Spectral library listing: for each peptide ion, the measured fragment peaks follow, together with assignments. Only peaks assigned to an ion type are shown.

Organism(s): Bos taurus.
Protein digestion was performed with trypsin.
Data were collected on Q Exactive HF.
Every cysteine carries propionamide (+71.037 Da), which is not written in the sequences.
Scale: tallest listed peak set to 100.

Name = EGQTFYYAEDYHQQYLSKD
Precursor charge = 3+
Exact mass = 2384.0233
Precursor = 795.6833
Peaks
169.061; I=17 b2-H2O
262.140; I=24 y2
297.119; I=100 b3-H2O
315.129; I=13 b3
349.172; I=35 y3
368.193; I=24 y6-H2O++
398.167; I=37 b4-H2O
462.256; I=10 y4
545.237; I=21 b5-H2O
591.281; I=8 y9++
625.311; I=10 y5
748.832; I=29 y12++
830.375; I=43 y13++
881.424; I=14 y7
911.895; I=41 y14++
985.436; I=17 y15++
1018.495; I=13 y8
1181.555; I=15 y9
1296.577; I=9 y10
1496.662; I=14 y12
1659.709; I=12 y13
Estimated probability: 99%

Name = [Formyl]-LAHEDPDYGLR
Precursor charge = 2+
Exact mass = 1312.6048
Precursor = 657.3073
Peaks
102.055; I=8 immonium E
110.071; I=96 immonium H
136.076; I=39 immonium Y
175.119; I=27 y1
239.114; I=5 int. HE-CO
249.098; I=6 int. HE-H2O
267.108; I=9 int. HE
322.187; I=18 a3
328.195; I=5 y3-NH3
350.181; I=44 b3
382.136; I=12 int. HED
479.225; I=25 b4
508.289; I=56 y4
551.250; I=43 y9++
576.243; I=6 b5-H2O
586.768; I=7 y10++
594.250; I=32 b5
648.301; I=19 prec-H2O++
720.367; I=100 y6
806.329; I=8 b7
835.390; I=25 y7
964.433; I=39 y8
Estimated probability: 85%